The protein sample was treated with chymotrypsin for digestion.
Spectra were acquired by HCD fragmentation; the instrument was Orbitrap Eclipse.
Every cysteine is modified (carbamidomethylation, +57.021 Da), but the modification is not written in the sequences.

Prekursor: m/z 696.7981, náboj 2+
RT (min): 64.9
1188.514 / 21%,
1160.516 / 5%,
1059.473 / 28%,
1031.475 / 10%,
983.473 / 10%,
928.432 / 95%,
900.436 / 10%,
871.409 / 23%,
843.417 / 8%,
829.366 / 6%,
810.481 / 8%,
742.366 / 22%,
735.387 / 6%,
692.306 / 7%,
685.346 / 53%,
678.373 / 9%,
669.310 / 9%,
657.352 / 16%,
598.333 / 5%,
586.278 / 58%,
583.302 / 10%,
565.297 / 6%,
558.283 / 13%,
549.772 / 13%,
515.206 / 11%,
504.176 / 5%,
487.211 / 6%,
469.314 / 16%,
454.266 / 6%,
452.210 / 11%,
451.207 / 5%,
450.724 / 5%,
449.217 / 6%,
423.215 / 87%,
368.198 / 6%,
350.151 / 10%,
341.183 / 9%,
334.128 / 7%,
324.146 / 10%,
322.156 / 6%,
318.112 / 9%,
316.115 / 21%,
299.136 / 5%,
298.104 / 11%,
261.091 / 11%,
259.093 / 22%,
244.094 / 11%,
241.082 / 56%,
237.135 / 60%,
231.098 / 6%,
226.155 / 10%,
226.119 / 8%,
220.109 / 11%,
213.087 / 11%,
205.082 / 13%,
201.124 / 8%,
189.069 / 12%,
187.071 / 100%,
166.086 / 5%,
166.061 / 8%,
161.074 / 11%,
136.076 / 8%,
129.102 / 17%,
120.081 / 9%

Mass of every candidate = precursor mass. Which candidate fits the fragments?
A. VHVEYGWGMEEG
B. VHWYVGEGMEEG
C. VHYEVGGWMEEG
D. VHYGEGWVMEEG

The answer is B, VHWYVGEGMEEG.

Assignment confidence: near certain, 99%
Annotation: 136.076 is imm(Y), 161.074 is int(GM-CO), 187.071 is y2-H2O, 189.069 is int(GM), 205.082 is y2, 231.098 is int(EE-CO), 237.135 is b2, 241.082 is int(EE-H2O), 244.094 is int(GEG), 259.093 is int(EE), 261.091 is int(ME), 316.115 is y3-H2O, 318.112 is int(EGM), 322.156 is int(WY-CO), 324.146 is int(HW), 334.128 is y3, 350.151 is int(WY), 423.215 is b3, 449.217 is int(WYV), 487.211 is int(HWY), 504.176 is y5-H2O, 558.283 is a4, 586.278 is b4, 657.352 is a5, 685.346 is b5, 742.366 is b6, 843.417 is a7, 871.409 is b7, 900.436 is a8, 928.432 is b8, 1031.475 is a9, 1059.473 is b9, 1160.516 is a10, 1188.514 is b10